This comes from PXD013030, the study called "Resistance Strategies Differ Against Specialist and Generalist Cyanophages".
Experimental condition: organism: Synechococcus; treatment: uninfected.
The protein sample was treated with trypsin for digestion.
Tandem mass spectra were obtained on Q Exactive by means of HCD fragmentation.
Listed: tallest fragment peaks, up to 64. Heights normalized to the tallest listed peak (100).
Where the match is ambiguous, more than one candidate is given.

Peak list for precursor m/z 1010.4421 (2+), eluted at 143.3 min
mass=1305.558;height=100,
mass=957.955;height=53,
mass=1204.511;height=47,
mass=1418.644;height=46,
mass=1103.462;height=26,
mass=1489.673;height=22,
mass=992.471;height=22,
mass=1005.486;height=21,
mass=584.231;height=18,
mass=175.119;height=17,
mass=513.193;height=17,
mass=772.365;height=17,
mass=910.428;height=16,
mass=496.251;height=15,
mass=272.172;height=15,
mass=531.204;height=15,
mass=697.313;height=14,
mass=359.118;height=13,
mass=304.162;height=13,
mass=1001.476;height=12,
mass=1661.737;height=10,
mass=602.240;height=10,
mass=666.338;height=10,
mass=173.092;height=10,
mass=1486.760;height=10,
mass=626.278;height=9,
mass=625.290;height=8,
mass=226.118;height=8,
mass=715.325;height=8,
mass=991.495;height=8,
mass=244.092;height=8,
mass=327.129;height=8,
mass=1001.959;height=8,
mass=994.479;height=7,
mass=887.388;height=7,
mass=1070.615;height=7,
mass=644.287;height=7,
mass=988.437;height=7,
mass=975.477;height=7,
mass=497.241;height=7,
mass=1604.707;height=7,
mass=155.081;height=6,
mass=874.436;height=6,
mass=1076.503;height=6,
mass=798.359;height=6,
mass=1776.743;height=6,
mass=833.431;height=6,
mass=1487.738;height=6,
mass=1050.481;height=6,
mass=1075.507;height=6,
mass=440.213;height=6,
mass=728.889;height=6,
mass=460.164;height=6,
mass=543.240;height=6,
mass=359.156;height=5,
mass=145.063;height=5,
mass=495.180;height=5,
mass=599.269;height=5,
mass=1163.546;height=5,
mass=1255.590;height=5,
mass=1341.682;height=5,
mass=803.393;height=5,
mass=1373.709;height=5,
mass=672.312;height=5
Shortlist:
1. ATADGDALTTS[Formyl]TDFEGTYR (85%)
PTMs: formylation on S11
Error: -0.4 ppm
Share of listed intensity explained: 58%
Cleavages seen: 15 of 18
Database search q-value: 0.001
Precursor neutral mass: 2018.870 Da
Annotation: y1 at 175.12, y4 at 496.25, y5 at 625.29, y6 at 772.37, y7 at 887.39, y8 at 988.44, y9 at 1103.46, y10 at 1204.51, y11 at 1305.56, y12 at 1418.64, y13 at 1489.67, y14 at 1604.71, y15 at 1661.74, y16 at 1776.74, b2 at 173.09, b4 at 359.16, b6 at 531.20, b7 at 602.24, b8 at 715.33, b2-H2O at 155.08, b3-H2O at 226.12, b6-H2O at 513.19, b7-H2O at 584.23, b8-H2O at 697.31, b9-H2O at 798.36, int(ADG) at 244.09, int(ADGD) at 359.12